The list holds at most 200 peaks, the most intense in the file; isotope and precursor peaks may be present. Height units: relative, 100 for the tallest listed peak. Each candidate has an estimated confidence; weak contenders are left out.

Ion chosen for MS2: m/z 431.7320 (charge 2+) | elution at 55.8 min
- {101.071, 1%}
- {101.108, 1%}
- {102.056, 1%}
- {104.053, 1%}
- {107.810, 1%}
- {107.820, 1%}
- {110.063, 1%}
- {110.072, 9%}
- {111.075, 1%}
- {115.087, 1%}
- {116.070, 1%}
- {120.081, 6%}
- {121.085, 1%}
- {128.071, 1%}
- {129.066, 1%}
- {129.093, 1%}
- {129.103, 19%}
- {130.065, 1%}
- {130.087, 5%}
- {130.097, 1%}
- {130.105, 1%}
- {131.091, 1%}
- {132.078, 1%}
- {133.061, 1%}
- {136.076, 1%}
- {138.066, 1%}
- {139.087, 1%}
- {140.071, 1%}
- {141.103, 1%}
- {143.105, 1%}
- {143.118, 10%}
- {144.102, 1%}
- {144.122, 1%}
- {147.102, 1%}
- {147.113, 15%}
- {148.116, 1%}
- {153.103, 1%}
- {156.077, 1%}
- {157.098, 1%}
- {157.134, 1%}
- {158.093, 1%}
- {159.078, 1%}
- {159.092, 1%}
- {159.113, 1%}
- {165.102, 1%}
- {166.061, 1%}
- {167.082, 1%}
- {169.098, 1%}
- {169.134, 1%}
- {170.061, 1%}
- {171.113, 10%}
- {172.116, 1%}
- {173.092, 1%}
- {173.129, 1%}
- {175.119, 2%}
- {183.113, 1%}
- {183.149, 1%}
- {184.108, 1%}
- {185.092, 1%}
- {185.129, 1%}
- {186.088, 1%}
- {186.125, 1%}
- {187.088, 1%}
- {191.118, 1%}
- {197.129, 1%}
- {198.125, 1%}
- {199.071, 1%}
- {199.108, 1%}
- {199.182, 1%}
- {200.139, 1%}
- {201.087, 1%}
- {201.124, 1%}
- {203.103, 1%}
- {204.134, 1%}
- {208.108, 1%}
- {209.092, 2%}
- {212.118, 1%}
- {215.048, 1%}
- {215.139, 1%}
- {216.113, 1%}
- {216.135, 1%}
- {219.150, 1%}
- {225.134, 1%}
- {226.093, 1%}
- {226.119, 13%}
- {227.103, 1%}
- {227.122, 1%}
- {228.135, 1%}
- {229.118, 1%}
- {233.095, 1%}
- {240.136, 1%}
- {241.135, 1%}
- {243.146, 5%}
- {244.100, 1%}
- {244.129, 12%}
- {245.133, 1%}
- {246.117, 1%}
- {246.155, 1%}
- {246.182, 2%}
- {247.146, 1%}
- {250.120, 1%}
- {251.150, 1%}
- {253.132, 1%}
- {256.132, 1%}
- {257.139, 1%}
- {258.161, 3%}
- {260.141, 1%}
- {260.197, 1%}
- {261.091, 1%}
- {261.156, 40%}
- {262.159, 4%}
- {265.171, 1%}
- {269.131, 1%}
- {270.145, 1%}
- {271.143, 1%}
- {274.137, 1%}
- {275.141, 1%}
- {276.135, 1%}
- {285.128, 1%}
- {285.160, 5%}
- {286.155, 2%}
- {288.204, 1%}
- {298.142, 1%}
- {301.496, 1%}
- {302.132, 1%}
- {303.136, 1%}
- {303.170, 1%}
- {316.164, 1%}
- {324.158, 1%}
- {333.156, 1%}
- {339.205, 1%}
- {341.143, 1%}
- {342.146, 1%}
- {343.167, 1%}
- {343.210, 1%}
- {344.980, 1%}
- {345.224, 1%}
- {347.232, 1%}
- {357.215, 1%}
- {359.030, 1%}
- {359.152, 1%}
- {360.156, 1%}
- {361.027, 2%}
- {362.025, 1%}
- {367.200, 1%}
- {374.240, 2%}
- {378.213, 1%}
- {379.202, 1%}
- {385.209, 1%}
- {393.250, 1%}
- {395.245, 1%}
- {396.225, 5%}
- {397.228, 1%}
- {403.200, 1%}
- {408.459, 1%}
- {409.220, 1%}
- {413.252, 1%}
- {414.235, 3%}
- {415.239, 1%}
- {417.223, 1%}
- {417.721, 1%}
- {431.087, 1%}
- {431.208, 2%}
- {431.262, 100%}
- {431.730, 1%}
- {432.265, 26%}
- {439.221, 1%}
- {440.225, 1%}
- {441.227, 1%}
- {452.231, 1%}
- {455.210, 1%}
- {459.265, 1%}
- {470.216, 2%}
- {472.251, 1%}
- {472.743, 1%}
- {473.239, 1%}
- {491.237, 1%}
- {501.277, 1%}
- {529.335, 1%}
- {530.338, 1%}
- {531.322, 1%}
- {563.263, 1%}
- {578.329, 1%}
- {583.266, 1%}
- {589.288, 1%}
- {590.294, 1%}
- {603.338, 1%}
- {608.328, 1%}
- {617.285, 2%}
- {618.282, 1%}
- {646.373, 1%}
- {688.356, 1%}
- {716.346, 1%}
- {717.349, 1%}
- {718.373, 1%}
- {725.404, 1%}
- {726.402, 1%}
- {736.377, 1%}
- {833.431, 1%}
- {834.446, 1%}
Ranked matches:
1. HFGQFVK	98%
Theoretical neutral mass: 861.4497 Da | Error: -0.3 ppm | Backbone bonds with an ion: 6 of 6 | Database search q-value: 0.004 | Source protein: Germinal-center associated nuclear protein (MCM3AP, A0A8V0YEE2) | Precursor neutral mass: 861.449 Da
Peak identities:
  101.071 Imm-Q
  101.108 Imm-K
  110.072 Imm-H
  111.075 Imm-H iso1
  120.081 Imm-F
  121.085 Imm-F iso1
  129.103 y1-H2O
  130.087 y1-NH3
  131.091 y1-NH3 iso1
  147.113 y1
  148.116 y1 iso1
  246.182 y2
  257.139 a2
  261.156 y4 2+
  333.156 int(FGQ)
  393.250 y3
  431.730 precursor 2+
  470.216 b4
  578.329 y5
  589.288 a5
  590.294 a5 iso1
  617.285 b5
  725.404 y6
  726.402 y6 iso1

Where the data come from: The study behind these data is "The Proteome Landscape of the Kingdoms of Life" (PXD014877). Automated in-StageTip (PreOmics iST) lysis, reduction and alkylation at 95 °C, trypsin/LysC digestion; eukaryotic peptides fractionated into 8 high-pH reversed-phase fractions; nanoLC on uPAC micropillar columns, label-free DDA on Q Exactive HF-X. Sample conditions: organism: Gallus gallus; fraction: high-pH fraction 7. Proteins were digested with trypsin. Frag. method: HCD.